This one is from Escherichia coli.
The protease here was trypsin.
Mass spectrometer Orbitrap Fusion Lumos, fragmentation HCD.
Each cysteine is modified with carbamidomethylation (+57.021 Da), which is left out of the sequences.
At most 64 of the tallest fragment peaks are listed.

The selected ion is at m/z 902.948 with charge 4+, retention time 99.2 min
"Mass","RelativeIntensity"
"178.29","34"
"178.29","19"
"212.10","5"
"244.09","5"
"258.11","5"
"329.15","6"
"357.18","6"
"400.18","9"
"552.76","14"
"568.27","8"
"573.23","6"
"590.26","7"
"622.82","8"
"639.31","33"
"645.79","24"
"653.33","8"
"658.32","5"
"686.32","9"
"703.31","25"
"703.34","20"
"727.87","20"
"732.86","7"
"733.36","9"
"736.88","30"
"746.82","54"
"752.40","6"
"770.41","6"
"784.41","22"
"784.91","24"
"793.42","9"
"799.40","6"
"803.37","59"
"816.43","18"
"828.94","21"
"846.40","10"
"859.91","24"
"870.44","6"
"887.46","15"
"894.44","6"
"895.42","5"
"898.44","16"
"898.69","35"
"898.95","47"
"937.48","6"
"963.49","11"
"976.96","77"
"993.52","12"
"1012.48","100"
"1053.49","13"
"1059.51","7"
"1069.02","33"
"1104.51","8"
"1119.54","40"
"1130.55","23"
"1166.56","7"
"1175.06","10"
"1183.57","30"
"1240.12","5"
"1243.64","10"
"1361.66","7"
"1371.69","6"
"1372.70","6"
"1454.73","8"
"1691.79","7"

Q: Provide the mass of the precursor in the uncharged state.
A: Neutral mass = 4 × (m/z − 1.00728) = 3607.763 Da.

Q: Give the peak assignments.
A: 1104.51 (y9+) | 552.76 (y9++) | 645.79 (y11++ +AD) | 703.31 (y12++ +D) | 746.82 (y13++ +S) | 803.37 (y14++ +L) | 859.91 (y15++ +I) | 976.96 (y17++ +FS) | 1012.48 (y18++ +A) | 1069.02 (y19++ +L) | 1119.54 (y20++ +T) | 1183.57 (y21++ +Q) | 1240.12 (y22++ +L) | 1361.66 (y25++ +GDA) | 590.26 (b6+) | 703.34 (b7+ +I) | 816.43 (b8+ +L) | 887.46 (b9+ +A) | 1059.51 (b11+ +GD) | 1130.55 (b12+ +A) | 1243.64 (b13+ +L) | 1371.69 (b14+ +Q) | 1175.06 (y21-NH3++) | 573.23 (b6-NH3+) | 686.32 (b7-NH3+) | 799.40 (b8-NH3+) | 870.44 (b9-NH3+) | 1454.73 (b15-H2O+) | 898.44 (prec-H2O++++) | 898.69 (prec-NH3++++) | 244.09 (internal-AGD) | 258.11 (internal-GEA) | 357.18 (internal-LAGD) | 898.95 (prec-NH3++++ 13C) | 1372.70 (b14+ 13C)

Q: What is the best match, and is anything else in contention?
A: FGEANAILAGDALQTLAFSILSDADMPEVSDRDR [confident, 99%]

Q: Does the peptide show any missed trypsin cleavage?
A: Missed sites: 1, after R32.

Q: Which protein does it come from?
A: Farnesyl diphosphate synthase (ispA, P22939), residues 105 to 138.

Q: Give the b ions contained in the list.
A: b6, b7, b8, b9, b11, b12, b13 and b14.